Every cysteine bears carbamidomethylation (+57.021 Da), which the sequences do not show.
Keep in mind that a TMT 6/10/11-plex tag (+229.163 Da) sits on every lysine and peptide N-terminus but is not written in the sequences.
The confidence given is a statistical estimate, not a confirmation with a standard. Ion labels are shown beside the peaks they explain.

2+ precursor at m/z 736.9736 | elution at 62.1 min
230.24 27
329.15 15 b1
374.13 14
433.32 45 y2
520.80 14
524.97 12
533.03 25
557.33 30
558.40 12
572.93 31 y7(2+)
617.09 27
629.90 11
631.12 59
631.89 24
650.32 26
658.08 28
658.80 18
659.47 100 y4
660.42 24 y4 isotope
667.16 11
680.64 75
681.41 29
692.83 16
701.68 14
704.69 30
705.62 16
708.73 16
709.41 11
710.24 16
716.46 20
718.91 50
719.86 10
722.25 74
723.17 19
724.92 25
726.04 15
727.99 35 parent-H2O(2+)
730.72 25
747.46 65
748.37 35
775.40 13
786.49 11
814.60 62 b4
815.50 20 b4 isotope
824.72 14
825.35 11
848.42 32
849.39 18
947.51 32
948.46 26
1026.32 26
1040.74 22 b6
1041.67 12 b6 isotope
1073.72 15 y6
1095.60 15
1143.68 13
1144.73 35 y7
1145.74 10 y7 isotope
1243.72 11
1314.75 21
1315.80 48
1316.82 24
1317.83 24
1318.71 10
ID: VAGKPEGK (good, 85%)
PTMs: only the fixed ones
Theoretical neutral mass: 1471.9331 Da
Precursor mass error: -0.3 ppm
Intensity explained: 25%
Backbone bonds with an ion: 4 of 7
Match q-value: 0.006
Species: Homo sapiens
Measured neutral mass: 1471.933 Da
Order taken from the database: G3-K4, P5-E6, G7-K8

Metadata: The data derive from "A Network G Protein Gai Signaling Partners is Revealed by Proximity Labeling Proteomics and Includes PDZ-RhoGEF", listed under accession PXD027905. The sample was sourced from Homo sapiens. Proteins were proteolysed with trypsin. The mass spectrometer used was Orbitrap Fusion, with CID as the fragmentation method. Fragment m/z values are accurate only to about 0.5.